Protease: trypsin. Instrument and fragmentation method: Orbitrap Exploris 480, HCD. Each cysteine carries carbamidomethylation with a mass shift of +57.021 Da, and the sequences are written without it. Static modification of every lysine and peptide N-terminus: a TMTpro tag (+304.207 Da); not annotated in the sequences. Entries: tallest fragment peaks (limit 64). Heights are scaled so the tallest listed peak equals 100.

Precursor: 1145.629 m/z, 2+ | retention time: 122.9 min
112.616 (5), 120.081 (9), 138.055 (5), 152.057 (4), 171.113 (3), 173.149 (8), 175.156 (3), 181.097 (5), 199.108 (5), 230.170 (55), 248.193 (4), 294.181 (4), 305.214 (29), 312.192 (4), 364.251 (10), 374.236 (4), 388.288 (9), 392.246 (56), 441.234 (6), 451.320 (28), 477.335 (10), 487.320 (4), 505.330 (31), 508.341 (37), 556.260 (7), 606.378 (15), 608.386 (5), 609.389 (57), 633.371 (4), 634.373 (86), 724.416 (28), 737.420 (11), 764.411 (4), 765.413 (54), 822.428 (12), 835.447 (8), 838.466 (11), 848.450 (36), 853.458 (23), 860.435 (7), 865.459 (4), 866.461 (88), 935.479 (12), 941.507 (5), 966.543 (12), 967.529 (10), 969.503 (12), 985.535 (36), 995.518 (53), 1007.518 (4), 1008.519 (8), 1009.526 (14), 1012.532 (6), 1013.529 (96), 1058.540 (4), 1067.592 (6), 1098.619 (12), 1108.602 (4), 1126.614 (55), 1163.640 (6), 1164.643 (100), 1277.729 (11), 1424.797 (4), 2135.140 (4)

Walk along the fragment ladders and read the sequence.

The precursor's neutral mass is 2289.243 Da, given m/z 1145.629 and charge 2+.

Series: y; read from: C-terminus; start: water plus a proton (19.018):
y1 451.320: +432.302 = K(+304.21)
y2 508.341: +57.021 = G
y3 609.389: +101.048 = T
y4 724.416: +115.027 = D
y5 853.458: +129.042 = E
y6 966.543: +113.085 = L/I
y7 1067.592: +101.049 = T
y8 1164.643: +97.051 = P
y9 1277.729: +113.086 = L/I
y10 1424.797: +147.068 = F
From: last y ion; to: whole peptide (MH+); difference: 865.45 = a gap of unknown composition

b ladder from the N-terminus, baseline proton = 1.007:
b1 392.246: +391.239 = S with the terminal +304.21
b2 505.330: +113.084 = L/I
b3 634.373: +129.043 = E
b4 765.413: +131.040 = M
b5 866.461: +101.048 = T
b6 1013.529: +147.068 = F
b7 1126.614: +113.085 = L/I

With a calculated mass of 2289.242 Da, SLEMTFIPTIEDTGK is the matched peptide. The ladders do not distinguish L from I.

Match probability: 99%
Labelled peaks:
451.32	y1
508.34	y2
609.39	y3
724.42	y4
853.46	y5
966.54	y6
1067.59	y7
1164.64	y8
1277.73	y9
1424.80	y10
392.25	b1
505.33	b2
634.37	b3
765.41	b4
866.46	b5
1013.53	b6
1126.61	b7
835.45	y5-H2O
487.32	b2-H2O
848.45	b5-H2O
995.52	b6-H2O
1108.60	b7-H2O
364.25	a1
477.34	a2
606.38	a3
737.42	a4
838.47	a5
985.54	a6
1098.62	a7
171.11	int(PT-CO)
181.10	int(PT-H2O)
199.11	int(PT)
294.18	int(IPT-H2O)
312.19	int(IPT)
441.23	int(PTIE)
556.26	int(PTIED)
120.08	imm. F
305.21	tag ion